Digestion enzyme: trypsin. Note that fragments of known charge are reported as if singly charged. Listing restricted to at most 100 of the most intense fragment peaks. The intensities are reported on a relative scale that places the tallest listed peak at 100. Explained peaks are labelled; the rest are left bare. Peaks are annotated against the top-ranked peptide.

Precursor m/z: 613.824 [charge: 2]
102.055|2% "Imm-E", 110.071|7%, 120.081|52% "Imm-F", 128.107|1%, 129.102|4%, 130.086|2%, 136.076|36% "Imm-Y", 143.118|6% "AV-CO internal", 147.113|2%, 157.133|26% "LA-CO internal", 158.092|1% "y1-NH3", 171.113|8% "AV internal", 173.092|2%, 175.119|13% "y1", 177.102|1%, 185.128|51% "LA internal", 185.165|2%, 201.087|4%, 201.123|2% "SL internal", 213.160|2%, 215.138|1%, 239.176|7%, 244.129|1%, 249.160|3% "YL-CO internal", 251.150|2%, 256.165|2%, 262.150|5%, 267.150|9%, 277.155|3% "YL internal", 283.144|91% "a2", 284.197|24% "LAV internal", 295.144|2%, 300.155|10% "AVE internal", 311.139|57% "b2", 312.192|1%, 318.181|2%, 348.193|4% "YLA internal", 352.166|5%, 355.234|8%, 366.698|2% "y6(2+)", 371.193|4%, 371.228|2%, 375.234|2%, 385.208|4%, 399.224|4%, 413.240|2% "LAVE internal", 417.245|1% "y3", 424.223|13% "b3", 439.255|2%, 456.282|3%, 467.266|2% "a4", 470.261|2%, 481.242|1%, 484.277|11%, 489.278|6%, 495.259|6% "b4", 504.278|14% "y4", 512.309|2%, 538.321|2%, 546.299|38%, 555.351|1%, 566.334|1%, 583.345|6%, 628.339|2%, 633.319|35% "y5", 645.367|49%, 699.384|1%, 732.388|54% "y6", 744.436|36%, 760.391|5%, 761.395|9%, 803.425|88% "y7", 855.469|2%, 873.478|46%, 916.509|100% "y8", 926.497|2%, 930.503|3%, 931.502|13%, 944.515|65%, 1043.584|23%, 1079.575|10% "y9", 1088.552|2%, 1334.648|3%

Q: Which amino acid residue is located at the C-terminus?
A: Arginine [R].

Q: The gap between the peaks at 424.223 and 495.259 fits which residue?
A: The gap comes to 71.036. The residue that fits is alanine (A), residue mass 71.037.

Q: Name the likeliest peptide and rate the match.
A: FYLAVESLER
Est. probability: 0.99

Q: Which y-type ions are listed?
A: y1, y3, y4, y5, y6, y7, y8 and y9.

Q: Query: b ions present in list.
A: b2, b3 and b4.

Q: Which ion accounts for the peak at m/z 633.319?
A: The annotation at m/z 633.319 is y5, which stands for the last 5 residues (ESLER), charge 1+.